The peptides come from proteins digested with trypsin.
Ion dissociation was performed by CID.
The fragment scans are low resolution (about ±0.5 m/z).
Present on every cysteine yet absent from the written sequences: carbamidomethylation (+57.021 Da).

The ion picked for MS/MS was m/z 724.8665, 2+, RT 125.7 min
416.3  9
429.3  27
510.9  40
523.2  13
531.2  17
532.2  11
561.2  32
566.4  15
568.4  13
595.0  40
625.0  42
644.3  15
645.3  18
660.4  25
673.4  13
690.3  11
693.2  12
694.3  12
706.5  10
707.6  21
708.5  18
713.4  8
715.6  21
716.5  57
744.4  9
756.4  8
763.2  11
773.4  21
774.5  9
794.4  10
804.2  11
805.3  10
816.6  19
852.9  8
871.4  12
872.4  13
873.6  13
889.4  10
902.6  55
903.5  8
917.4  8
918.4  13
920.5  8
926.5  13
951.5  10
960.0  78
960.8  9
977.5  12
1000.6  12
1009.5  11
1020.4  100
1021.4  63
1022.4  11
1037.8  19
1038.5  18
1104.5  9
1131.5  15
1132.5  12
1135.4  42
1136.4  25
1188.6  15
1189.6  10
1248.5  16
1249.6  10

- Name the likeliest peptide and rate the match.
  1) SLLDPETGLFNDK (99%)

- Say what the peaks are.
  429.3 b4, 510.9 y9^2, 523.2 y4, 568.4 y10^2, 625.0 y11^2, 693.2 y6, 756.4 b7, 794.4 y7, 926.5 b9, 1020.4 y9, 1021.4 y9 13C, 1135.4 y10, 1136.4 y10 13C, 1248.5 y11, 1249.6 y11 13C

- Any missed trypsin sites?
  No.